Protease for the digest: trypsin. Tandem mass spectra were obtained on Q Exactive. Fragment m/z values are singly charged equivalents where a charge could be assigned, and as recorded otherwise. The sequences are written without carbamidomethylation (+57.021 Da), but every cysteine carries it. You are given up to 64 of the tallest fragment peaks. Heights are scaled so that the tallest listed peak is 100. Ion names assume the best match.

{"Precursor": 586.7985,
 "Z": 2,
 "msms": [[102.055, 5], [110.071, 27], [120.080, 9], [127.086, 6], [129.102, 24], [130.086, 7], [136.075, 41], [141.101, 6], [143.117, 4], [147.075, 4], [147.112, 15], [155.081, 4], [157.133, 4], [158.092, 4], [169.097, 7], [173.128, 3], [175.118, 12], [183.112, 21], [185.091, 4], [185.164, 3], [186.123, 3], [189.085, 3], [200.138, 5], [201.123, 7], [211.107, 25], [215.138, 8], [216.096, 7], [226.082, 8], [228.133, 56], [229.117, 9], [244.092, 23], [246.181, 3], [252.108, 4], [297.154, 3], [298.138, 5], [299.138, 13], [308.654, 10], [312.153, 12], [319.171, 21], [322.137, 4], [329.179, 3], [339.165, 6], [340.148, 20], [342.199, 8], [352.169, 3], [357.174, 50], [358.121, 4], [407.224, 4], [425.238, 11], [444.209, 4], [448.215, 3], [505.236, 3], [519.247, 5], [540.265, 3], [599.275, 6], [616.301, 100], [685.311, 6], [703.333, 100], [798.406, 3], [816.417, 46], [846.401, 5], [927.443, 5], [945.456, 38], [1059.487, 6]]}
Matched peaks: {"y1": 175.118, "y3": 319.171, "y4": 448.215, "y5": 519.247, "y6": 616.301, "y6++": 308.654, "y7": 703.333, "y7++": 352.169, "y8": 816.417, "y9": 945.456, "y10": 1059.487, "b2": 228.133, "b3": 357.174, "y1-NH3": 158.092, "y6-NH3": 599.275, "y8-H2O": 798.406, "y9-H2O": 927.443, "b2-NH3": 211.107, "b3-H2O": 339.165, "b3-NH3": 340.148, "b5-NH3": 540.265, "a2": 200.138, "a3": 329.179, "PA-CO internal": 141.101, "PA internal": 169.097, "LS-CO internal": 173.128, "LS-H2O internal": 183.112, "SP internal": 185.091, "LS internal": 201.123, "NE-CO internal": 216.096, "NE-H2O internal": 226.082, "NE internal": 244.092, "PAE internal": 298.138, "NELS internal": 444.209, "Imm-E": 102.055}
Candidate: LNELSPAEGSR (99%)
Calculated mass: 1171.5833 Da
Error: -0.7 ppm
Explained intensity: 72%
Backbone bonds with an ion: 9 of 10
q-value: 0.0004
Order not shown by the fragments: G9-S10